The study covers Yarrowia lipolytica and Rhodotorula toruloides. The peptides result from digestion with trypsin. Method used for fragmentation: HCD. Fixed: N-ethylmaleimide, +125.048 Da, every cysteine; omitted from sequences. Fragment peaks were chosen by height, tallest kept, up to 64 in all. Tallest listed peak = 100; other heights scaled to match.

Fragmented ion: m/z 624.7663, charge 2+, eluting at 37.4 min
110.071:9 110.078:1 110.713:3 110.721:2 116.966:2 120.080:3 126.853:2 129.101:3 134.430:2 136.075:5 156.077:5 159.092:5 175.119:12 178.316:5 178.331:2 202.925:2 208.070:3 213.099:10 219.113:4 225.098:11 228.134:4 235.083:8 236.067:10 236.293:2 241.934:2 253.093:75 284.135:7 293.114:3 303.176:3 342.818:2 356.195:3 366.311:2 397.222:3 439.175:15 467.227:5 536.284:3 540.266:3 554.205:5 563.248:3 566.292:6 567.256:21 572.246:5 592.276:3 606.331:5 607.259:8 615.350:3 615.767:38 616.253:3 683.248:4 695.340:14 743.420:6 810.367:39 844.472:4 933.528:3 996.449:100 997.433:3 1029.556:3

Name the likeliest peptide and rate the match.
DHWDEVYER
Probability correct: 99%

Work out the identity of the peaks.
110.07 is immonium H; 136.08 is immonium Y; 159.09 is immonium W; 175.12 is y1; 225.10 is a2; 235.08 is b2-H2O; 253.09 is b2; 293.11 is internal YE; 439.18 is b3; 467.23 is y3; 554.21 is b4; 566.29 is y4; 567.26 is y8 2+; 615.77 is parent-H2O 2+; 616.25 is parent-NH3 2+; 683.25 is b5; 695.34 is y5; 810.37 is y6; 996.45 is y7

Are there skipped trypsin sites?
Zero missed sites.

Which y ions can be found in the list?
y1, y3, y4, y5, y6, y7 and y8.

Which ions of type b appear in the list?
b2, b3, b4 and b5.

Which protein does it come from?
Protein-lysine N-methyltransferase EFM4 (FGENESH: predicted gene_1.300, A0A0K3C4C4, Rhodotorula toruloides), residues 34 to 42 (other genes whose proteins hold it: 1).